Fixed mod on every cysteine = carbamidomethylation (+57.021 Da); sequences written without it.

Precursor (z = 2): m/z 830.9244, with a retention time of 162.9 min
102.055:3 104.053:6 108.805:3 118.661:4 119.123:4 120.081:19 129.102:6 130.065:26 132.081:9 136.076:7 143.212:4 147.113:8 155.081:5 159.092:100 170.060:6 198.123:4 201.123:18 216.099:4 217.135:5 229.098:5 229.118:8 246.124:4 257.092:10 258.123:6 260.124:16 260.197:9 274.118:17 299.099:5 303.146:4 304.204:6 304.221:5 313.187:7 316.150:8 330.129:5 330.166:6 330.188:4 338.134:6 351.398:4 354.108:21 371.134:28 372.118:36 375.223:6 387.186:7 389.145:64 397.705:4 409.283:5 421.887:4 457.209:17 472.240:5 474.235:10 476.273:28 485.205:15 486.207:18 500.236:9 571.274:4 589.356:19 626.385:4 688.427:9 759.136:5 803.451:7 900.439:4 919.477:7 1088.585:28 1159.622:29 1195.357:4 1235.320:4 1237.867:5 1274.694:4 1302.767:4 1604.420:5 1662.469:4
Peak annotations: 129.102 -> y(1)-H2O; 147.113 -> y(1); 159.092 -> Imm-W; 201.123 -> int. DI-CO; 229.118 -> int. DI; 246.124 -> a(2); 260.197 -> y(2); 274.118 -> b(2); 316.150 -> int. SDI; 330.129 -> int. DDV; 330.166 -> int. ITD; 371.134 -> b(3)-H2O; 375.223 -> y(3); 387.186 -> int. SDIA; 389.145 -> b(3); 476.273 -> y(4); 589.356 -> y(5); 688.427 -> y(6); 803.451 -> y(7); 1088.585 -> y(10); 1159.622 -> y(11)
Candidates, best first: {"WSDIAGLDDVITDLK": "99%"}
Molecular formula: C74H117N17O26
Error: -0.8 ppm
Bond coverage: 11 of 14
Termini: one end was not made by the enzyme
Order taken from the database: W1-S2, G6-D8

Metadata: The specimen is from Homo sapiens. Recorded for this sample: material: brain microvessels; extract: tryptic peptides (FASP). Proteins were cut into peptides with trypsin. Spectra were recorded on Q Exactive HF using HCD fragmentation.